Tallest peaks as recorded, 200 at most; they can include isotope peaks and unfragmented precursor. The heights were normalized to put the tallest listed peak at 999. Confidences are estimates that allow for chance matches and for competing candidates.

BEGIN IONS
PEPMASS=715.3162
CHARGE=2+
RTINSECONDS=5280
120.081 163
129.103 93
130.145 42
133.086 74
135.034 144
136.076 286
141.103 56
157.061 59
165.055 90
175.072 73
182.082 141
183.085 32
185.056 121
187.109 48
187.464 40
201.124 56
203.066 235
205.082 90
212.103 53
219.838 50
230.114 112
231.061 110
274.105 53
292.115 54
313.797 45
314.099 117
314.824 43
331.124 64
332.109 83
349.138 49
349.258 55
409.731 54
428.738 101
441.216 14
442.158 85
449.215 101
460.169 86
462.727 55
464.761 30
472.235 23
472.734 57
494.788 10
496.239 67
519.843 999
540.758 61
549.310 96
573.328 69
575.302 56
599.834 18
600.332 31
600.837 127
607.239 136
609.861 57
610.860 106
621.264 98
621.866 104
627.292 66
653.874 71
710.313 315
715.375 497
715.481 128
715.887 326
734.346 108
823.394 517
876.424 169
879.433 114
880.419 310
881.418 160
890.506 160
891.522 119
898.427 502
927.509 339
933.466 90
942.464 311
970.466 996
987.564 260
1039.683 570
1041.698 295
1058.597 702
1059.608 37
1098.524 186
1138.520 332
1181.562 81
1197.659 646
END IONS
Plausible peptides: {"DDTQFLRFDSDA": 0.99}
Elemental formula: C61H88N16O24; Error: +1.5 ppm; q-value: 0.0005; From protein: HLA class I histocompatibility antigen, alpha chain F (HLA-F, P30511); Organism: Homo sapiens; Precursor neutral mass: 1428.618 Da; Order not shown by the fragments: F8-D9, D11-A12
Labelled peaks: 120.081 immonium F; 203.066 a2; 205.082 y2; 231.061 b2; 274.105 y3-H2O; 292.115 y3; 314.099 b3-H2O; 332.109 b3; 442.158 b4-H2O; 460.169 b4; 540.758 y9-H2O^2+; 607.239 b5; 710.313 y6; 823.394 y7; 876.424 b7; 970.466 y8; 1098.524 y9; 1138.520 b9; 1181.562 y10-H2O

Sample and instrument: Sample origin: Homo sapiens. Conditions of this sample: material: primary tumor tissue (colon); clinical group: colorectal adenocarcinoma; extract: HLA class I peptides (W6/32 immunoprecipitation). No protease was added before measurement. Acquisition instrument: Orbitrap Ascend.